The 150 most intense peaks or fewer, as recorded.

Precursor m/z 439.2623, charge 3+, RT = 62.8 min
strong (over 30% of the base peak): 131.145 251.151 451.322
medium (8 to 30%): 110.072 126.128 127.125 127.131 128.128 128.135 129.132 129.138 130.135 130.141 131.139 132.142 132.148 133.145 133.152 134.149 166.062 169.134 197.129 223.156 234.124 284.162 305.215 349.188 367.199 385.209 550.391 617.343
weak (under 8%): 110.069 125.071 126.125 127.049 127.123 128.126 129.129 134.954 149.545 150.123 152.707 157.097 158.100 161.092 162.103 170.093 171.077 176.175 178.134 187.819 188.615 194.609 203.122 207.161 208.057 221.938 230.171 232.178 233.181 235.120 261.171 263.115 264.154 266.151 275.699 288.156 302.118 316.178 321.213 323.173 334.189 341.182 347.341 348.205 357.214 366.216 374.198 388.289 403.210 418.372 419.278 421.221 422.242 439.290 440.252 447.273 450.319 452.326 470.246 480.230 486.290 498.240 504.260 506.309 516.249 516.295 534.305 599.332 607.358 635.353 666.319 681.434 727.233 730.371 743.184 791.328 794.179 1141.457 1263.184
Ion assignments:
y1 451.322
b2 251.151
reporter ion 131.145
y2 550.391
reporter ion 130.141
reporter ion 127.131
reporter ion 132.142
PV internal 197.129
reporter ion 129.132
reporter ion 126.128
PV-CO internal 169.134
immonium H 110.072
reporter ion 132.148
reporter ion 128.128
reporter ion 130.135
reporter ion 133.145
reporter ion 133.152
reporter ion 128.135
reporter ion 131.139
reporter ion 134.149
reporter ion 127.125
whole tag 305.215
PVS internal 284.162
a2 223.156
PVST internal 385.209
b6-H2O 617.343
reporter ion 129.138
b4 447.273
PVS-H2O internal 266.151
b6 635.353
HP internal 235.120
b5-H2O 516.295
HPV internal 334.189
b3 348.205
PVSTM internal 516.249
b5 534.305
a4 419.278
y1 13C 452.326
y2(2+) 275.699
HPVS internal 421.221
y3 681.434
a5 506.309
a6 607.358
VST internal 288.156
reporter ion 129.129
reporter ion 128.126
reporter ion 126.125
reporter ion 127.123
Candidate sequences:
* IHPVSTMVK[+304.2071] [confident]
Modifications: a TMTpro tag on K9; Chemical formula: C53[13C]7H103N13[15N]2O15S; Calculated mass: 1314.7654 Da; Share of listed intensity explained: 75%; Backbone bonds with an ion: 7 of 8; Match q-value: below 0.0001; From protein: L-lactate dehydrogenase B chain (Ldhb, P16125); Species: Mus musculus; Order taken from the database: I1-H2

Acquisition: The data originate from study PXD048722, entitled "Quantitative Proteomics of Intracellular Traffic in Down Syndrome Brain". Organism(s): Mus musculus. Sample details: strain: Ts65Dn x B6C3F1 offspring; material: cerebral cortex synaptic fraction; extract: Triton-insoluble synaptic fraction. Digestion enzyme: trypsin. Data were collected on Orbitrap Fusion.